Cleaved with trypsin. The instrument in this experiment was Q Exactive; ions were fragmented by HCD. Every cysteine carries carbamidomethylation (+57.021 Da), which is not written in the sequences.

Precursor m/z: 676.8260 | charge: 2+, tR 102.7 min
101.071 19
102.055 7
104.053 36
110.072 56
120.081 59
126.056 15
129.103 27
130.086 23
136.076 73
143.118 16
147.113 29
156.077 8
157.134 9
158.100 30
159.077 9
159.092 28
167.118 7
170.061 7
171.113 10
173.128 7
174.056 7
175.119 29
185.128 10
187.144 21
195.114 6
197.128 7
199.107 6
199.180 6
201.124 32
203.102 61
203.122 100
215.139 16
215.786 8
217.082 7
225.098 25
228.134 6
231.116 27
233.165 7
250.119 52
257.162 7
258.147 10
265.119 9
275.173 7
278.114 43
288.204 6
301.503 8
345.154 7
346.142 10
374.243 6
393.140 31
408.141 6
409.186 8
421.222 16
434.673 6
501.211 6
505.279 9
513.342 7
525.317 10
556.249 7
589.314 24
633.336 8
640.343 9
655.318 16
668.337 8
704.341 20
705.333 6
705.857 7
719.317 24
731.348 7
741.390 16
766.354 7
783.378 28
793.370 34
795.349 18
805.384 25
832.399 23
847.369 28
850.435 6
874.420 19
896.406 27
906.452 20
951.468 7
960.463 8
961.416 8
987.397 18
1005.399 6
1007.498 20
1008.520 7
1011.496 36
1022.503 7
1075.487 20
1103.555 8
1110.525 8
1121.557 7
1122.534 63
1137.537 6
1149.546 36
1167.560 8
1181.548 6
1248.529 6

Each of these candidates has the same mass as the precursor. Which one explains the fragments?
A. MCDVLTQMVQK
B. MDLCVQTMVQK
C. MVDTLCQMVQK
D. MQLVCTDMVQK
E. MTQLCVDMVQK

Candidate C, MVDTLCQMVQK. Tally of matched b and y ions: 5 for A, 4 for B, 11 for C, 4 for D and 4 for E.

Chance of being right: 90%
Fragment assignments:
* 203.122 = a2
* 1122.534 = y9
* 104.053 = imm(M)
* 793.370 = y6
* 147.113 = y1
* 129.103 = y1-18
* 231.116 = b2
* 130.086 = y1-17
* 906.452 = y7
* 1007.498 = y8
* 101.071 = imm(Q)
* 258.147 = y2-17
* 346.142 = b3
* 505.279 = y4
* 633.336 = y5
* 275.173 = y2
* 257.162 = y2-18
* 374.243 = y3